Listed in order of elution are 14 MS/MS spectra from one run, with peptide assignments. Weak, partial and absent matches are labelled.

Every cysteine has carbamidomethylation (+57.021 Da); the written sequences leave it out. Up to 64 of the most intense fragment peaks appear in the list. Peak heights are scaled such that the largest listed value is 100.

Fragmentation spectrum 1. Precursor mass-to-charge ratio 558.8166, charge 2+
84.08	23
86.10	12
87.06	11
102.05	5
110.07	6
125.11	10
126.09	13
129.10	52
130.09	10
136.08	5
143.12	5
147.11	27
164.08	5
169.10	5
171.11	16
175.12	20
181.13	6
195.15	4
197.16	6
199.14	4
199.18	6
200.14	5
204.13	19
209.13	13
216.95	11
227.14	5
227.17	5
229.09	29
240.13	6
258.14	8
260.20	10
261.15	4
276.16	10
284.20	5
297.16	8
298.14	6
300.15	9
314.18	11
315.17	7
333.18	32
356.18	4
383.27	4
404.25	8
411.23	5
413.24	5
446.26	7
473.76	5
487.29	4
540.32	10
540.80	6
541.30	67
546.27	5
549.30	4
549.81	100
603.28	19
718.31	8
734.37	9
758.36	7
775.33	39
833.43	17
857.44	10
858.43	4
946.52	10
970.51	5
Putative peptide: [+42.0106]-KLVNTDKEK
Confidence in the match: 0.60
Could also be: K[+42.0106]LVNTDKEK, probability 0.30
Protein match: SEC24 homolog D, COPII coat complex component (Sec24d, Q6NXL1)
Matched peaks, assuming the first: {"147.11": "y1", "276.16": "y2", "404.25": "y3", "734.37": "y6", "833.43": "y7", "946.52": "y8", "473.76": "y8++", "171.11": "b1", "284.20": "b2", "383.27": "b3", "970.51": "b8", "129.10": "y1-H2O", "130.09": "y1-NH3", "258.14": "y2-H2O", "143.12": "a1", "549.81": "prec-H2O++", "297.16": "internal-VNT-H2O", "315.17": "internal-VNT", "84.08": "K-NH3 immonium", "86.10": "L/I immonium", "87.06": "N immonium", "102.05": "E immonium"}

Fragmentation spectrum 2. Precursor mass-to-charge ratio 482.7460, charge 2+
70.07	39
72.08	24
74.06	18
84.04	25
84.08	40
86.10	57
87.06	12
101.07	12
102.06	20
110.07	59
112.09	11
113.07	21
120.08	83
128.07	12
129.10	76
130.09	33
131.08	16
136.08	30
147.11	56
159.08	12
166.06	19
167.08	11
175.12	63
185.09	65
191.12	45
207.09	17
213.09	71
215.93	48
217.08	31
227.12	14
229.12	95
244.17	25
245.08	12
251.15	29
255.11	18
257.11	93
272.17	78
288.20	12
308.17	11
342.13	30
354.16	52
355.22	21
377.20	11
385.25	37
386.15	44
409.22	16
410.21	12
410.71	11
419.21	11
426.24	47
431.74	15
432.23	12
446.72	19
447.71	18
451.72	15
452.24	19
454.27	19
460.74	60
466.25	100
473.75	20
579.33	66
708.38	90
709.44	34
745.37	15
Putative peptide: [+26.0157]-TEELGHPR
Confidence in the match: 0.85
Could also be: something else, probability 0.15
Protein match: Inorganic pyrophosphatase 2, mitochondrial (Ppa2, Q91VM9)
Matched peaks: {"175.12": "y1", "272.17": "y2", "466.25": "y4", "579.33": "y5", "708.38": "y6", "419.21": "y7++", "128.07": "b1", "257.11": "b2", "386.15": "b3", "410.21": "y7-H2O++", "229.12": "a2", "308.17": "internal-LGH", "70.07": "P immonium", "74.06": "T immonium", "84.04": "E-H2O immonium", "86.10": "L/I immonium", "102.06": "E immonium", "110.07": "H immonium", "112.09": "R-NH3 immonium"}

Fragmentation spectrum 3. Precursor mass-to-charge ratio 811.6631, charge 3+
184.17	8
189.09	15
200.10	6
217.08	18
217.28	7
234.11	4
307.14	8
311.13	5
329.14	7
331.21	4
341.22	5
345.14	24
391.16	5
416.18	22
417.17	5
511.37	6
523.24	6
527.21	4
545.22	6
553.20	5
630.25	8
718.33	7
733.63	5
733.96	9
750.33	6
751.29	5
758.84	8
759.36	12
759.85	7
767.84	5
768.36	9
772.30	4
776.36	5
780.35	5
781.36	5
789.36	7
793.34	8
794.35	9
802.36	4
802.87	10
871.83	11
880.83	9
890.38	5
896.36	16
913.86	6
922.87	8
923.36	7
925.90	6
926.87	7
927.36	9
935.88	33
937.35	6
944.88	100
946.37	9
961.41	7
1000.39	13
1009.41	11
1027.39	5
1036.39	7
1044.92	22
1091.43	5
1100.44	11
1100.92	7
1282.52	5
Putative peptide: SEQAEPPAAADTHEAGDQNEAEK and a calcium ion in place of two protons (+37.947 Da), position not fixed by the fragments
Confidence in the match: 0.40
Could also be: something else, probability 0.60
Matched peaks: {"718.33": "y6", "890.38": "y8", "961.41": "y9", "896.36": "y17++", "944.88": "y18++", "1009.41": "y19++", "1044.92": "y20++", "217.08": "b2", "345.14": "b3", "416.18": "b4", "545.22": "b5", "772.30": "b15++", "935.88": "y18-H2O++", "1000.39": "y19-H2O++", "1036.39": "y20-NH3++", "1100.44": "y21-NH3++", "527.21": "b5-H2O", "793.34": "b8-NH3", "913.86": "b18-NH3++", "189.09": "a2", "200.10": "internal-QA", "311.13": "internal-EQA-H2O", "329.14": "internal-EQA"}

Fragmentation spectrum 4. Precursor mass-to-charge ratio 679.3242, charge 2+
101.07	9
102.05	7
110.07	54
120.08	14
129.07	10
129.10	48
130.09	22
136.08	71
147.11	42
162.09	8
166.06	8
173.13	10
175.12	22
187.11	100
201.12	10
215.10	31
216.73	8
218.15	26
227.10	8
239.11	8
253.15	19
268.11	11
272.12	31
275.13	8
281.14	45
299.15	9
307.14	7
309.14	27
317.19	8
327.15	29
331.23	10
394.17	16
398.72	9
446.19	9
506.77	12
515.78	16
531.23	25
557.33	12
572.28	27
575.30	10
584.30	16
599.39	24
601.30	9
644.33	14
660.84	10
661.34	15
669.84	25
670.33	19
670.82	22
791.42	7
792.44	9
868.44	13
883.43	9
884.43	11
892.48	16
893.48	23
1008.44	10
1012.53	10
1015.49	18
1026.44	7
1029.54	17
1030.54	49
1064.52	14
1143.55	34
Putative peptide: DVGAET[+27.9949]LLHSCK
Confidence in the match: 0.85
Could also be: something else, probability 0.15
Elemental formula: C56H92N16O21S
Protein match: Cytosolic non-specific dipeptidase (Cndp2, Q9D1A2)
Matched peaks: {"147.11": "y1", "307.14": "y2", "394.17": "y3", "531.23": "y4", "1015.49": "y8", "1143.55": "y10", "572.28": "y10++", "215.10": "b2", "272.12": "b3", "129.10": "y1-H2O", "130.09": "y1-NH3", "868.44": "y7-H2O", "187.11": "a2", "670.82": "prec-NH3++", "102.05": "E immonium", "110.07": "H immonium"}

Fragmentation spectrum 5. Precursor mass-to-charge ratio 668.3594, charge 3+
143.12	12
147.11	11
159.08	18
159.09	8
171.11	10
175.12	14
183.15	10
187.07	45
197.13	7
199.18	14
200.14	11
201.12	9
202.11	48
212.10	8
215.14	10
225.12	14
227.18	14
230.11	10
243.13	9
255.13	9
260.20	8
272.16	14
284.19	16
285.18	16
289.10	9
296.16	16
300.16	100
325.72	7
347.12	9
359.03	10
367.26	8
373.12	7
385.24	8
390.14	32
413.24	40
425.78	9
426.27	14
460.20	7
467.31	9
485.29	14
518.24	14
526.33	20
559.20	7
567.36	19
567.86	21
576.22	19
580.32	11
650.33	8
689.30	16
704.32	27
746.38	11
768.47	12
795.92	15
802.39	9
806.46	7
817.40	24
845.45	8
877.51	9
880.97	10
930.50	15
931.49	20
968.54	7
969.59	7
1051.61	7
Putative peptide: [+42.0106]-VTAVVALQEGHSLSHGDLK
Confidence in the match: 0.35
Could also be: something else, probability 0.65
Matched peaks: {"147.11": "y1", "260.20": "y2", "746.38": "y14++", "795.92": "y15++", "845.45": "y16++", "880.97": "y17++", "931.49": "y18++", "243.13": "b2", "413.24": "b4", "225.12": "b2-H2O", "296.16": "b3-H2O", "215.14": "a2"}

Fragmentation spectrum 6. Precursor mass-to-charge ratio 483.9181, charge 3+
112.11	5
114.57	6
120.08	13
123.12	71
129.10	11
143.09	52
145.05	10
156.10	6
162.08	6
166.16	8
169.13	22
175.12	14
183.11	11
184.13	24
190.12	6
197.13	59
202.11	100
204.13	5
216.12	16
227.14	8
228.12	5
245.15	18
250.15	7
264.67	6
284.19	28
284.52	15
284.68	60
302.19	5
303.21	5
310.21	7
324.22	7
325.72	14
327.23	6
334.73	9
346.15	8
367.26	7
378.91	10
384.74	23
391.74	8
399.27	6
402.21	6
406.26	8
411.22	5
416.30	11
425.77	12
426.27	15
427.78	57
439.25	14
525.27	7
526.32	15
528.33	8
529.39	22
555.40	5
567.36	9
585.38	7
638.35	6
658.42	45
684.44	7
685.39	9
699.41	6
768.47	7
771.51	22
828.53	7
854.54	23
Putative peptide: none found

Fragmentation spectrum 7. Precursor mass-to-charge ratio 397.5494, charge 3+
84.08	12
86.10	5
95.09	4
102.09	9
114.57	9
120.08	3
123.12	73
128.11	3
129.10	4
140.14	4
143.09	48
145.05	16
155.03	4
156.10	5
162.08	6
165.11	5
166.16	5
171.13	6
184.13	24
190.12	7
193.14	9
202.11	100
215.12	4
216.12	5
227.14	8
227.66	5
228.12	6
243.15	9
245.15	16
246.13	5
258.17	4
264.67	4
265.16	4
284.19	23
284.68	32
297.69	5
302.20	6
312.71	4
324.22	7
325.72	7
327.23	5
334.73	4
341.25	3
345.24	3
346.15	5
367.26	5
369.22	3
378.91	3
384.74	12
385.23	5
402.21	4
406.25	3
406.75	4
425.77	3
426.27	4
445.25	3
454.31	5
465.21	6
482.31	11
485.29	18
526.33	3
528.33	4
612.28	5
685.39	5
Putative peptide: [+42.0106]-LRGLPFGCTK
Confidence in the match: 0.35
Could also be: something else, probability 0.65
Matched peaks: {"465.21": "y4", "612.28": "y5", "156.10": "b1", "369.22": "b3", "482.31": "b4", "129.10": "y1-H2O", "128.11": "a1", "454.31": "a4", "84.08": "K-NH3 immonium", "86.10": "L/I immonium", "120.08": "F immonium"}

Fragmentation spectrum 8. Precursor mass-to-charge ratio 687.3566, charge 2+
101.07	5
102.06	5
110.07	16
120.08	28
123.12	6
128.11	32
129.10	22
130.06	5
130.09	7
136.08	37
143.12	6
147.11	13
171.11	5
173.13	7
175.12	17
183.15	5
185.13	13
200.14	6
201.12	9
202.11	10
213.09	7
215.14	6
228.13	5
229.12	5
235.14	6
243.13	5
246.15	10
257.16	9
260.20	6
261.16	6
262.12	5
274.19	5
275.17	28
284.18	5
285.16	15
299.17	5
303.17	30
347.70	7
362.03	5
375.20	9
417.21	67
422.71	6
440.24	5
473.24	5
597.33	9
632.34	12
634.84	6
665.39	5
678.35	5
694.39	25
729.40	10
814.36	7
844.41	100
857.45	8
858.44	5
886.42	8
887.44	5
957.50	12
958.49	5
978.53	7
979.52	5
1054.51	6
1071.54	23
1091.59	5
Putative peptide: [+42.0106]-IFNIPDEKEAR
Confidence in the match: 0.80
Could also be: something else, probability 0.20
Matched peaks: {"175.12": "y1", "246.15": "y2", "375.20": "y3", "632.34": "y5", "844.41": "y7", "422.71": "y7++", "957.50": "y8", "1071.54": "y9", "303.17": "b2", "417.21": "b3", "1054.51": "y9-NH3", "285.16": "b2-H2O", "128.11": "a1", "275.17": "a2", "678.35": "prec-H2O++", "200.14": "internal-NI-CO", "213.09": "internal-PD", "228.13": "internal-NI", "262.12": "internal-FN", "102.06": "E immonium", "120.08": "F immonium"}

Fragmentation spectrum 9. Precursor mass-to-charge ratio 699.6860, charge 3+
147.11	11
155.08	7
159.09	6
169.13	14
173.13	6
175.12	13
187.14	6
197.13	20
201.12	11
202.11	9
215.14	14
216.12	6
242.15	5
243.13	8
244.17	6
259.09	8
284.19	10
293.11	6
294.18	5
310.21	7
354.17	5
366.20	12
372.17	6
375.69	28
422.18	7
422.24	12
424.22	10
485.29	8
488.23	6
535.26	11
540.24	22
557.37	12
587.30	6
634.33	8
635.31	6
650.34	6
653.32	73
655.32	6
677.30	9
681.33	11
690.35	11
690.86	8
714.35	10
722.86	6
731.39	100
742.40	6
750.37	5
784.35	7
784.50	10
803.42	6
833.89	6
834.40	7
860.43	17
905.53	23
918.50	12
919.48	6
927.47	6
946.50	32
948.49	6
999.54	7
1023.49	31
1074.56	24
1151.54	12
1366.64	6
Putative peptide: [+27.9949]-ERPDLPPIQYEPVLCSR
Confidence in the match: 0.45
Could also be: something else, probability 0.55
Matched peaks: {"175.12": "y1", "422.18": "y3", "535.26": "y4", "634.33": "y5", "731.39": "y6", "366.20": "y6++", "860.43": "y7", "1023.49": "y8", "1151.54": "y9", "946.50": "b8", "1074.56": "b9", "1366.64": "b11", "714.35": "y6-NH3", "918.50": "a8", "310.21": "internal-PVL"}

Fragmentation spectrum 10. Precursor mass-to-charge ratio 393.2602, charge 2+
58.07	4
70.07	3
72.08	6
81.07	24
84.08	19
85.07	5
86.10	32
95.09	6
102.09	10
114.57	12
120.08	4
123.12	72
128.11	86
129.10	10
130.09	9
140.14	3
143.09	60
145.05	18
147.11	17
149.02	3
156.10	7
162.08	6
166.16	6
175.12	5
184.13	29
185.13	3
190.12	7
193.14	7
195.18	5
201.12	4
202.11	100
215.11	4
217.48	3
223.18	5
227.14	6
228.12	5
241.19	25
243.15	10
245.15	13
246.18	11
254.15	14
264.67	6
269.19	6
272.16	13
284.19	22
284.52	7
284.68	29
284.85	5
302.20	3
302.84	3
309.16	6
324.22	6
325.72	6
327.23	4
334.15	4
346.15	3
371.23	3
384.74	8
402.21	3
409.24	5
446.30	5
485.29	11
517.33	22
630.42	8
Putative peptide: [+42.0106]-LLASLVK
Confidence in the match: 0.75
Could also be: something else, probability 0.25
Matched peaks: {"147.11": "y1", "246.18": "y2", "446.30": "y4", "517.33": "y5", "630.42": "y6", "156.10": "b1", "269.19": "b2", "129.10": "y1-H2O", "130.09": "y1-NH3", "409.24": "b4-H2O", "128.11": "a1", "241.19": "a2", "254.15": "internal-LAS-H2O", "272.16": "internal-LAS", "371.23": "internal-ASLV", "72.08": "V immonium", "84.08": "K-NH3 immonium", "86.10": "L/I immonium"}

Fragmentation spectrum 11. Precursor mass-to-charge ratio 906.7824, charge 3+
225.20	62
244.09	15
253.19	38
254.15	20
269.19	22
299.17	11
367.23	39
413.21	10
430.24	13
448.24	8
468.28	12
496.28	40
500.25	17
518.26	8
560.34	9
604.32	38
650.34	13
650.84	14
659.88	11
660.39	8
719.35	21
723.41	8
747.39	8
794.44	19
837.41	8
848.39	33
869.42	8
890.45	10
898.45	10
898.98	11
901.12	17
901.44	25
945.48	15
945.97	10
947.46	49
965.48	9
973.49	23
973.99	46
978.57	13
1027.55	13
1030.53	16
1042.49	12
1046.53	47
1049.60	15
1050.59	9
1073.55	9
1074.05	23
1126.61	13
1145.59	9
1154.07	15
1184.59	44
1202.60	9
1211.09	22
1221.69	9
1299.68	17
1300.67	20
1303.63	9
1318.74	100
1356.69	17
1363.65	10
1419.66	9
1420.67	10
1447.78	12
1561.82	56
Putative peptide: no peptide assigned

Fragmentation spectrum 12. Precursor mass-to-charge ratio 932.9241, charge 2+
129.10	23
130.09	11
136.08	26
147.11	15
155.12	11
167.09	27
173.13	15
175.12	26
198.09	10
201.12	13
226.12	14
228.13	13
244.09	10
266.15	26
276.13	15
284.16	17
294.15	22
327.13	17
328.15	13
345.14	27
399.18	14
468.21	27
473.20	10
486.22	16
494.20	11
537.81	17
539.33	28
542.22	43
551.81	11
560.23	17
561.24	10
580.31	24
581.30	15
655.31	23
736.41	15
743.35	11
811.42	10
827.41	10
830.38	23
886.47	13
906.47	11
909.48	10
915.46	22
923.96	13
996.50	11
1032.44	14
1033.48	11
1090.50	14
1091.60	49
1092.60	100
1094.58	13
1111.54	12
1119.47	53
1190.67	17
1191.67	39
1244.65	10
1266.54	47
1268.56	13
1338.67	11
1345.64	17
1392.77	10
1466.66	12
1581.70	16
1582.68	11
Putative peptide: [+42.0106]-LQDSLFSSDSGFSNYR
Confidence in the match: 0.85
Could also be: something else, probability 0.15
Elemental formula: C81H117N21O30
Protein match: Diacylglycerol O-acyltransferase 1 (Dgat1, Q9Z2A7)
Matched peaks: {"175.12": "y1", "743.35": "y6", "830.38": "y7", "473.20": "y8++", "1032.44": "y9", "1119.47": "y10", "1266.54": "y11", "1466.66": "y13", "1581.70": "y14", "284.16": "b2", "399.18": "b3", "486.22": "b4", "266.15": "b2-H2O", "468.21": "b4-H2O", "581.30": "b5-H2O", "136.08": "Y immonium"}

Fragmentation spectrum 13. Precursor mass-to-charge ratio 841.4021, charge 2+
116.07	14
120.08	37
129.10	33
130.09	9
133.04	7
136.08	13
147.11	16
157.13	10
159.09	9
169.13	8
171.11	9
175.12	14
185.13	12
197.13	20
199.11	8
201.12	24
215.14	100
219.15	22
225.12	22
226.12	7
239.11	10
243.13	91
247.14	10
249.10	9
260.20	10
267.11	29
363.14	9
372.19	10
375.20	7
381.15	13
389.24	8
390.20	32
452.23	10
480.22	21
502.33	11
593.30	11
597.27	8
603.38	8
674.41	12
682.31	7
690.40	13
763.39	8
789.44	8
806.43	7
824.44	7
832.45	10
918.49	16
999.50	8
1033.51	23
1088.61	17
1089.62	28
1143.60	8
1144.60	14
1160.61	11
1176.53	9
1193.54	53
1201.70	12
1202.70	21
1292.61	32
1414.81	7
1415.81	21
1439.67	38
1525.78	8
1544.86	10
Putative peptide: [+42.0106]-TVFVCDEDATLELK
Confidence in the match: 0.50
Could also be: something else, probability 0.50
Matched peaks: {"147.11": "y1", "260.20": "y2", "389.24": "y3", "502.33": "y4", "603.38": "y5", "674.41": "y6", "789.44": "y7", "918.49": "y8", "1033.51": "y9", "1193.54": "y10", "597.27": "y10++", "1292.61": "y11", "1439.67": "y12", "243.13": "b2", "390.20": "b3", "129.10": "y1-H2O", "130.09": "y1-NH3", "225.12": "b2-H2O", "372.19": "b3-H2O", "116.07": "a1", "215.14": "a2", "219.15": "internal-VF-CO", "247.14": "internal-VF", "120.08": "F immonium", "133.04": "C(cam) immonium"}

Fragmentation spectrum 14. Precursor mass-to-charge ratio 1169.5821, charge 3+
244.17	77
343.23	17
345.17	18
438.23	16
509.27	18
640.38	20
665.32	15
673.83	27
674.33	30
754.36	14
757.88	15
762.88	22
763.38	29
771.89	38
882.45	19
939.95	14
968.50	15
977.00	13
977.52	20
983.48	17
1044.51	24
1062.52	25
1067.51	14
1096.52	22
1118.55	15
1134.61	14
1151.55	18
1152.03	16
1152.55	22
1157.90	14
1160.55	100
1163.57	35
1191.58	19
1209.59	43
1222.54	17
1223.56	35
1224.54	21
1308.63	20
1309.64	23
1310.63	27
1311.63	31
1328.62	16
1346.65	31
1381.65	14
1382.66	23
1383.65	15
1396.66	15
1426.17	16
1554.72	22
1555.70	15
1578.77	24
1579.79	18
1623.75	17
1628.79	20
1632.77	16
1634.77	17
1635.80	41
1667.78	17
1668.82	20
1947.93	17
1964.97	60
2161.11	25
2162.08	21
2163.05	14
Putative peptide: HPQELLASADFHPVPSIIGFNNDEYGW[+15.9949]IVPK
Confidence in the match: 0.35
Could also be: something else, probability 0.65
Matched peaks: {"244.17": "y2", "343.23": "y3", "1554.72": "y13", "1667.78": "y14", "1964.97": "y17", "2161.11": "y19", "1062.52": "b10", "1209.59": "b11", "1346.65": "b12", "673.83": "b12++", "771.89": "b14++", "977.00": "b18++", "1396.66": "b25++", "882.45": "y15-NH3++", "1947.93": "y17-NH3", "345.17": "b3-H2O", "1044.51": "b10-H2O", "1191.58": "b11-H2O", "1328.62": "b12-H2O", "665.32": "b12-NH3++", "762.88": "b14-H2O++", "763.38": "b14-NH3++", "968.50": "b18-NH3++", "1623.75": "b29-NH3++", "1163.57": "prec-H2O+++", "674.33": "b12++ isotope"}

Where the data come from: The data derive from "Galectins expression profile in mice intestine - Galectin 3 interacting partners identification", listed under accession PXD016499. Species of origin: Mus musculus. Proteolysis was carried out with trypsin. Fragment ions were generated by HCD.